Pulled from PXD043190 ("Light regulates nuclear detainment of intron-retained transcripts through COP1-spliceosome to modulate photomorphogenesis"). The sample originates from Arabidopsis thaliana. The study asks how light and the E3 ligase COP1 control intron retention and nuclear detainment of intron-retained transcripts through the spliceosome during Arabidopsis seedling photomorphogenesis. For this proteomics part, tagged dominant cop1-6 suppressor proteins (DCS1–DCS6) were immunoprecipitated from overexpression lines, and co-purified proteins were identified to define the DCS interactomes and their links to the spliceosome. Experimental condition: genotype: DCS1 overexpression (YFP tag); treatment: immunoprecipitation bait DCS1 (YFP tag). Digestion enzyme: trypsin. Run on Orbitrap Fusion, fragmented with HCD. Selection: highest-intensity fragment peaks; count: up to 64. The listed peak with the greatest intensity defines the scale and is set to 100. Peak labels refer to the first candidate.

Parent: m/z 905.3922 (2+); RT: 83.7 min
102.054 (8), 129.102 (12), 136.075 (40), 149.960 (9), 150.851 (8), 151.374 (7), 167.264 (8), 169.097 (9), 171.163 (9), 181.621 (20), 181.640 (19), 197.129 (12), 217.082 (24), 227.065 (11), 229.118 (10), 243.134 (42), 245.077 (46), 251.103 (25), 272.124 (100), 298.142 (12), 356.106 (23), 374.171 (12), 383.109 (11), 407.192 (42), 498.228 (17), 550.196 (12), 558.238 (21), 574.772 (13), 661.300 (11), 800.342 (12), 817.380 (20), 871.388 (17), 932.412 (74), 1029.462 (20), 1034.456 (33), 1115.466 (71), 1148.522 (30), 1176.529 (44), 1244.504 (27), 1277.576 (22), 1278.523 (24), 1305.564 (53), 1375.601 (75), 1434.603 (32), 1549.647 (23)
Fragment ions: 1375.601 is y(11); 272.124 is b(3) +VGD; 817.380 is b(7); 932.412 is b(8) +D; 1029.462 is b(9) +P; 1176.529 is b(10) +F; 1305.564 is b(11) +E; 1434.603 is b(12) +E; 1549.647 is b(13) +D; 243.134 is y(2)-H2O; 800.342 is b(7)-NH3; 129.102 is a(2); 1277.576 is a(11); 217.082 is int. ED-CO; 227.065 is int. ED-H2O; 245.077 is int. ED; 374.171 is int. PFE; 498.228 is int. PERD; 102.054 is imm E; 136.075 is imm Y
Candidates: {"VGDYPERDPFEEDEI": "99%"}
Mods: none
Formula: C79H112N18O31
Precursor mass error: -2.3 ppm
Backbone bonds with an ion: 9 of 14
From protein: Tubulin-folding cofactor B (TFCB, Q67Z52)
Position in protein: 229-243
Neutral mass: 1808.770 Da